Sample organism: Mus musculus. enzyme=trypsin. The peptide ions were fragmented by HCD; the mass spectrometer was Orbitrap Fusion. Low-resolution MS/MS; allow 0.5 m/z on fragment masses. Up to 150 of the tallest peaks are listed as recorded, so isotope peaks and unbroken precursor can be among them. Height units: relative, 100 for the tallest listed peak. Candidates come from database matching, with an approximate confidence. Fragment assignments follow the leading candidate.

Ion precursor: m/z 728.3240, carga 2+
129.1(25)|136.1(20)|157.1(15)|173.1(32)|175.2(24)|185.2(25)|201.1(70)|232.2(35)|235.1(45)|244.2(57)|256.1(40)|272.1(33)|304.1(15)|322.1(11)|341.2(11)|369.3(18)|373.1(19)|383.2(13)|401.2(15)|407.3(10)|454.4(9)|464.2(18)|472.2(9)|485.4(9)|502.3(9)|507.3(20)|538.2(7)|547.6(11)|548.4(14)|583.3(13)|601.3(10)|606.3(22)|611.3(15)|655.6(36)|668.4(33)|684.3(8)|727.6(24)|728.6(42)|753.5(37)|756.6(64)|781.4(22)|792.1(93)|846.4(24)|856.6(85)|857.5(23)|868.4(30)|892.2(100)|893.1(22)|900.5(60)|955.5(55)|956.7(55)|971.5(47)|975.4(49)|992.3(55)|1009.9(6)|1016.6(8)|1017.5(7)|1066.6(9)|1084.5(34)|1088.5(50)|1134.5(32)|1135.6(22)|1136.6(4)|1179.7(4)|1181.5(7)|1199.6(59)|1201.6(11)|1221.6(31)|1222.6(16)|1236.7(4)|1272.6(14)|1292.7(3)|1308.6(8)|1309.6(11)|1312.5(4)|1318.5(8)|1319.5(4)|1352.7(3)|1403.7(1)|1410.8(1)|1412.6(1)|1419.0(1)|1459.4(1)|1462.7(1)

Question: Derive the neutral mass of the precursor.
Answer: Taking the proton mass 1.00728 off the m/z and then multiplying by 2 gives 1454.633 Da.

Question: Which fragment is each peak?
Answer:
y1 175.2
y4 507.3
y5 606.3
y6 753.5
y7 900.5
y8 971.5
y9 1134.5
y10 1221.6
y10^2 611.3
y11 1308.6
b2 235.1
b3 322.1
y1-H2O 157.1
b3-H2O 304.1
b5-H2O 538.2
Imm-Y 136.1
y9 iso1 1135.6
y10 iso1 1222.6

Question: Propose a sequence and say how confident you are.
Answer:
- M[+15.9949]SSYAFFVQTCR [0.99]

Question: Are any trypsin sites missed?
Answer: No.